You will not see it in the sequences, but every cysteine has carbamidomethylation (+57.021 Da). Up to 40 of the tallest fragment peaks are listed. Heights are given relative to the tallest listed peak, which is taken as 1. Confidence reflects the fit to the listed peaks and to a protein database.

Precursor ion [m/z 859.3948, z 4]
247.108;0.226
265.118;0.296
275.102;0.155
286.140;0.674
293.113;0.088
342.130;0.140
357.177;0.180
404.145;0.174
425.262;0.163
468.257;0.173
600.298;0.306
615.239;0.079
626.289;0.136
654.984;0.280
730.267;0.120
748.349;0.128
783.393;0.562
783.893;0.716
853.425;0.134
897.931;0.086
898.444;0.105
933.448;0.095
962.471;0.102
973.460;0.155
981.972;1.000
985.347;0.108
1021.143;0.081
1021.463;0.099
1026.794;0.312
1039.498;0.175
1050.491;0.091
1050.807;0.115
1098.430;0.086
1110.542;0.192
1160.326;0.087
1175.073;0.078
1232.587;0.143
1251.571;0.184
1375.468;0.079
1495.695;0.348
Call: DAVAPED[+14.0157]CVDEGSLPAGNKPFPDADNAQDHLR
Est. probability: 0.40
Other contenders: DAVAPE[+14.0157]DCVDEGSLPAGNKPFPDADNAQDHLR 0.40; DAVAPEDCVD[+14.0157]EGSLPAGNKPFPDADNAQDHLR 0.10
Protein: L-ascorbate peroxidase (APX, D7G168)
Neutral mass: 3433.550 Da
Explained peaks (first sequence):
247.108;0.226 unknown
265.118;0.296 unknown
275.102;0.155 unknown
286.140;0.674 b3
293.113;0.088 unknown
342.130;0.140 unknown
357.177;0.180 b4
404.145;0.174 unknown
425.262;0.163 y3
468.257;0.173 int(PAGNK)
600.298;0.306 unknown
615.239;0.079 unknown
626.289;0.136 y11²⁺
654.984;0.280 y18³⁺
730.267;0.120 int(PED[+14.0157]CVD)
748.349;0.128 y13²⁺
783.393;0.562 unknown
783.893;0.716 unknown
853.425;0.134 y7
897.931;0.086 y16²⁺
898.444;0.105 unknown
933.448;0.095 y17²⁺
962.471;0.102 unknown
973.460;0.155 y18-NH3²⁺
981.972;1.000 y18²⁺
985.347;0.108 unknown
1021.143;0.081 unknown
1021.463;0.099 unknown
1026.794;0.312 y28³⁺
1039.498;0.175 y9
1050.491;0.091 y29³⁺
1050.807;0.115 unknown
1098.430;0.086 unknown
1110.542;0.192 y21²⁺
1160.326;0.087 unknown
1175.073;0.078 y22²⁺
1232.587;0.143 y23²⁺
1251.571;0.184 y11
1375.468;0.079 unknown
1495.695;0.348 y13

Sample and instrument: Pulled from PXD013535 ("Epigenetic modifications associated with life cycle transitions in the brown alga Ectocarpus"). Material from Ectocarpus siliculosus was analysed. Sample conditions: strain: Ec32; material: histones from isolated nuclei; extract: acid-extracted histones, SDS-PAGE gel band, protease digest. The enzyme used for digestion was trypsin. Instrument: Q Exactive HF-X, HCD.